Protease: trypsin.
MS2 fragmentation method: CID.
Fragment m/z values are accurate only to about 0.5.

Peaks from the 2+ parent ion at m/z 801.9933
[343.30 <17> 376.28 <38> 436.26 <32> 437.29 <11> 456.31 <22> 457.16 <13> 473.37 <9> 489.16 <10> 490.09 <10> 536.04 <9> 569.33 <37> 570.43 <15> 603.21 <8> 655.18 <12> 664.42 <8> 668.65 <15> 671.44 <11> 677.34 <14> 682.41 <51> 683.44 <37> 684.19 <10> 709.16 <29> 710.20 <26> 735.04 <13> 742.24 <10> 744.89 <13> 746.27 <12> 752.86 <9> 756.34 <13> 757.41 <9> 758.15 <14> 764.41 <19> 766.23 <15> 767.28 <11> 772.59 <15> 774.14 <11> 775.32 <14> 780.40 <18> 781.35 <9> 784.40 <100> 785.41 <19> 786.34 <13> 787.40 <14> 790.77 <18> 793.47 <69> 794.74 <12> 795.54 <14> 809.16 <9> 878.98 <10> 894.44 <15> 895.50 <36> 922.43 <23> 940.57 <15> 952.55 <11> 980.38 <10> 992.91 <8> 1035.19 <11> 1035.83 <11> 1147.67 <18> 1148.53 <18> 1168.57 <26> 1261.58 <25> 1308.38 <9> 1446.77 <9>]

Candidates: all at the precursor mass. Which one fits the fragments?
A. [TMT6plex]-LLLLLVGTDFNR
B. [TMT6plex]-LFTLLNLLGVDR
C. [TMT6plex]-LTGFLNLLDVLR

It's A: [TMT6plex]-LLLLLVGTDFNR. Matches among the b and y ions: 9 for A, 3 for B and 1 for C.

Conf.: secure, 99%
Fragment matches:
| m/z | ion |
|---|---|
| 343.30 | b1+ |
| 436.26 | y3+ |
| 437.29 | y3+ isotope |
| 456.31 | b2+ |
| 569.33 | b3+ |
| 570.43 | b3+ isotope |
| 664.42 | b4-H2O+ |
| 682.41 | b4+ |
| 709.16 | y6+ |
| 795.54 | b5+ |
| 894.44 | b6+ |
| 1147.67 | y10+ |